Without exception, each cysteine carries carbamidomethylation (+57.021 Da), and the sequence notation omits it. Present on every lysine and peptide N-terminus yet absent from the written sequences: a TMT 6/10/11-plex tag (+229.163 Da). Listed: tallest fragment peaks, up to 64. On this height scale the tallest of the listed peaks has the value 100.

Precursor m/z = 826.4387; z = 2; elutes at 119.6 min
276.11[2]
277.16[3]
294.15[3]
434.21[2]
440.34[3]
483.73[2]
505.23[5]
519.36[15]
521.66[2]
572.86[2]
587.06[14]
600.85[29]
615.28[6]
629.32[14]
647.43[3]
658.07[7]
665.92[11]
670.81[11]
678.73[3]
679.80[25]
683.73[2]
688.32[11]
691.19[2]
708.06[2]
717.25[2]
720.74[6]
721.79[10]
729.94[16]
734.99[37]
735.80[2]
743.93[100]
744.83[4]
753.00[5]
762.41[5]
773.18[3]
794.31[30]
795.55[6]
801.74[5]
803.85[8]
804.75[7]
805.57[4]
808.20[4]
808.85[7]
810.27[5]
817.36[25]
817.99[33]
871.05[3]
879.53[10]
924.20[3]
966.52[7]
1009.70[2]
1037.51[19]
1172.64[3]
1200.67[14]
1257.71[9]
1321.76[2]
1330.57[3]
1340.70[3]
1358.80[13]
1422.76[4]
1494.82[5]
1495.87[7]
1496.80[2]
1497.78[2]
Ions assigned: {"294.15": "y2 +QF", "615.28": "y5 +YGT", "879.53": "b3 +KYE", "966.52": "b4 +S", "1037.51": "b5 +A", "519.36": "b5++", "1200.67": "b6 +Y", "600.85": "b6++", "1257.71": "b7 +G", "629.32": "b7++", "1358.80": "b8 +T", "679.80": "b8++", "743.93": "b9++ +Q", "276.11": "y2-H2O", "277.16": "y2-NH3", "434.21": "y4-H2O", "1340.70": "b8-H2O", "734.99": "b9-H2O++", "1009.70": "a5", "1172.64": "a6", "817.36": "precursor-H2O++"}
Sequence: KYESAYGTQF, firm
Calculated monoisotopic mass: 1650.8659 Da
Error: -1.9 ppm
Matched intensity: 56%
Backbone bonds with an ion: 7 of 9
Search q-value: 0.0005
Taxon: Rattus norvegicus
Residues whose order the peaks leave open: K1-E3

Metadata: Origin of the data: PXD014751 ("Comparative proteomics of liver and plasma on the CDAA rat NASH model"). organism=Rattus norvegicus. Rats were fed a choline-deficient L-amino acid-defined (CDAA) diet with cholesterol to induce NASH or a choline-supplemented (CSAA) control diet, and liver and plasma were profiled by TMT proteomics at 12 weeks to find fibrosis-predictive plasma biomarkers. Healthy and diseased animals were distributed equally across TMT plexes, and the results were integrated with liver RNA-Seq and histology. Conditions of this sample: strain: Han Wistar (RjHan:WI); time: 12 weeks on diet; diet: CDAA and CSAA animals mixed in one TMT plex. Protease for the digest: trypsin. The spectra come from Orbitrap Fusion Lumos, and fragmentation was by CID. The fragment scans are low resolution (about ±0.5 m/z).